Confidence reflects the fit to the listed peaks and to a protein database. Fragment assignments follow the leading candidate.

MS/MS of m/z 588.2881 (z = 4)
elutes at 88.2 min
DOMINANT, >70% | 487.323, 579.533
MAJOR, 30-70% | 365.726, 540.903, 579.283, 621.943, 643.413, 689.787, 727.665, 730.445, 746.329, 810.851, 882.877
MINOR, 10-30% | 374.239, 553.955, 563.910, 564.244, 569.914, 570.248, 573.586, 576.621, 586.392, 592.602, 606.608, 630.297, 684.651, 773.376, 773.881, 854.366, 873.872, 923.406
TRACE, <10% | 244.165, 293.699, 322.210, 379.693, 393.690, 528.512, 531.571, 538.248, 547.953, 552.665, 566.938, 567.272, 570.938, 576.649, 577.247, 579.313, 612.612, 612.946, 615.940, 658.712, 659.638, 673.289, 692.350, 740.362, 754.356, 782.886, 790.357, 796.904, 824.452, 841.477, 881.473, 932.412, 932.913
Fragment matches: 374.24: y3, 487.32: y4, 244.17: y4++, 586.39: y5, 293.70: y5++, 643.41: y6, 322.21: y6++, 730.45: y7, 365.73: y7++, 782.89: y13++, 673.29: b6, 393.69: b7++, 689.79: b11++, 746.33: b12++, 810.85: b13++, 540.90: b13+++, 854.37: b14++, 569.91: b14+++, 882.88: b15++, 932.41: b16++, 621.94: b16+++, 659.64: b17+++, 841.48: y8-H2O, 692.35: y12-H2O++, 773.88: y13-H2O++, 873.87: b15-H2O++, 923.41: b16-H2O++, 570.25: b14+++ isotope, 932.91: b16++ isotope
Likeliest peptide: TREGNDLYHEM[+31.9898]IESGVINLK [40%]
Precursor neutral mass: 2349.123 Da

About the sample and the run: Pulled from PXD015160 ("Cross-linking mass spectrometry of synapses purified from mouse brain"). Organism of origin: Mus musculus. Sample conditions: material: hippocampal synaptosomes; treatment: DSSO cross-linking. The proteins underwent trypsin digestion. The peptide ions were fragmented by CID; the mass spectrometer was LTQ Orbitrap.